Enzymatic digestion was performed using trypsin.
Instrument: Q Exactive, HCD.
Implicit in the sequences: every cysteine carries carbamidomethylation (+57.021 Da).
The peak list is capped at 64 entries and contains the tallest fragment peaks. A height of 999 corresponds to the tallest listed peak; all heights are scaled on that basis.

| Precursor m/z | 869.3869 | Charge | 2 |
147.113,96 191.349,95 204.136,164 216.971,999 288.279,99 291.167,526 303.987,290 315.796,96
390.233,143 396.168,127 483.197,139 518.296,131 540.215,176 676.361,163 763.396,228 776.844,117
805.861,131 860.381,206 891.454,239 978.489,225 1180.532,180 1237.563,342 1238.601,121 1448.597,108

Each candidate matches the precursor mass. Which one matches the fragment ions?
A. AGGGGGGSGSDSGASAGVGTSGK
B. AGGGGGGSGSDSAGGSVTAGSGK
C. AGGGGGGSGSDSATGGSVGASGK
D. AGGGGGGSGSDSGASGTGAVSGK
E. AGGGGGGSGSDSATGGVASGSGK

AGGGGGGSGSDSGASGTGAVSGK (D). Match counts for b and y ions: 10 for A, 9 for B, 9 for C, 12 for D and 8 for E.

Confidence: 99%
Assignments:
291.167 → y(3)
1237.563 → y(15)
891.454 → y(11)
763.396 → y(9)
978.489 → y(12)
860.381 → parent-H2O^2
1180.532 → y(14)
540.215 → b(9)-H2O
204.136 → y(2)
676.361 → y(8)
390.233 → y(4)
483.197 → b(8)-H2O
518.296 → y(6)
396.168 → b(7)-H2O
776.844 → y(20)^2
147.113 → y(1)